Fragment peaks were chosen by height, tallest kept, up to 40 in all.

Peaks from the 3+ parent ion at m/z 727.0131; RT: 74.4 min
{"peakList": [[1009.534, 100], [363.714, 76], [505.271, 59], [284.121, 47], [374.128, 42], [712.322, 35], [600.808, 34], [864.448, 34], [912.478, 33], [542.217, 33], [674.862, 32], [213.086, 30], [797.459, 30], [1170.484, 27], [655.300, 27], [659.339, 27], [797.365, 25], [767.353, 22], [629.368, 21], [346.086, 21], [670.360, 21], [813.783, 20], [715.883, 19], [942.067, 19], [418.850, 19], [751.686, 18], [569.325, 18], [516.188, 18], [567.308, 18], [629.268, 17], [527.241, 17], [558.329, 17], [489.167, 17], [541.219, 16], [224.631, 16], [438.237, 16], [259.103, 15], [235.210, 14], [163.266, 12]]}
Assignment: [Carbamidomethyl]-NSDPALGLDDDPDAPAAQLAR 75% or anything else 25%
Measured neutral mass: 2178.017 Da
Assigned peaks: y5 at 558.329; y6 +A at 629.368; y7²⁺ +P at 363.714; y8 +A at 797.459; y9 +D at 912.478; y10 +P at 1009.534; y10²⁺ at 505.271; b2 +[Carbamidomethyl]-NS at 259.103; b3 +D at 374.128; b5 +PA at 542.217; b6 +L at 655.300; b7 +G at 712.322; b11 at 1170.484; DP internal at 213.086; DPA internal at 284.121; DDD internal at 346.086; PALGLD internal at 567.308

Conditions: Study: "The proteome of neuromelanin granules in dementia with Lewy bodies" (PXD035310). Derived from Homo sapiens. Digestion of the proteins employed trypsin. The peptide ions were fragmented by HCD; the mass spectrometer was Orbitrap Fusion Lumos.